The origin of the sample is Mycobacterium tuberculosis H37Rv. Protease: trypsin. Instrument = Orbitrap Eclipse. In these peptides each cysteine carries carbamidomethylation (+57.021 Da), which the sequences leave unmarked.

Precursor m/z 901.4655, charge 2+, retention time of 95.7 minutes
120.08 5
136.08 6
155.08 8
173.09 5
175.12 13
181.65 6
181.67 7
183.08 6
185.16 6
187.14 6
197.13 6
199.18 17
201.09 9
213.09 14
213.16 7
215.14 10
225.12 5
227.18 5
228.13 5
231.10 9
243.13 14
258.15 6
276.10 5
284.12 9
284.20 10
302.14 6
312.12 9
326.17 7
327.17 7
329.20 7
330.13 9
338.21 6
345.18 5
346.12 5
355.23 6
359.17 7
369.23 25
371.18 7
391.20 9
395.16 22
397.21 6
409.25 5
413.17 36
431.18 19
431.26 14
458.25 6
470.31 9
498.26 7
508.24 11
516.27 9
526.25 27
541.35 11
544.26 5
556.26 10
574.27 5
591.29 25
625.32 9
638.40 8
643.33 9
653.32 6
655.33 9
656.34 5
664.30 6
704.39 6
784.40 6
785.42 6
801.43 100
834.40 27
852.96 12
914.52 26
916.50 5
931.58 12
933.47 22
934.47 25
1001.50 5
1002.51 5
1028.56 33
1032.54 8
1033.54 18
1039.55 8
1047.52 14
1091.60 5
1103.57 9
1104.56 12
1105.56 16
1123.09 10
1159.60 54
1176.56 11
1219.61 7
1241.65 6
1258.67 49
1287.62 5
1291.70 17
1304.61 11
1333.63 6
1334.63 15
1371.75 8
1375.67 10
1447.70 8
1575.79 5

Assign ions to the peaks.
431.26 (y4), 591.29 (y5 +C), 801.43 (y7 +PI), 914.52 (y8 +L), 1028.56 (y9 +N), 1159.60 (y10 +M), 1258.67 (y11 +V), 1371.75 (y12 +I), 201.09 (b2 +EA), 330.13 (b3 +E), 431.18 (b4 +T), 544.26 (b5 +I), 643.33 (b6 +V), 1001.50 (b9 +MNL), 574.27 (y5-NH3), 784.40 (y7-NH3), 1241.65 (y11-NH3), 183.08 (b2-H2O), 312.12 (b3-H2O), 413.17 (b4-H2O), 526.25 (b5-H2O), 625.32 (b6-H2O), 173.09 (a2), 302.14 (a3), 516.27 (a5), 185.16 (int(IV-CO)), 187.14 (int(TI-CO)), 197.13 (int(TI-H2O)), 213.09 (int(ET-H2O)), 213.16 (int(IV)), 215.14 (int(TI)), 228.13 (int(NL)), 231.10 (int(ET)), 346.12 (int(CGQ)), 359.17 (int(MNL)), 371.18 (int(PIC)), 655.33 (int(PICGQV)), 1002.51 (b9 M+1)

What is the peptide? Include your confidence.
1. EAETIVMNLPICGQVK, 99%
Likely also present: LIAGLDDAVVGLSADESR (2+, m/z 900.97): 175.12 (y1), 227.18 (b2), 391.20 (y3), 664.30 (y6), 834.40 (y8), 933.47 (y9), 1032.54 (y10), 1333.63 (y13)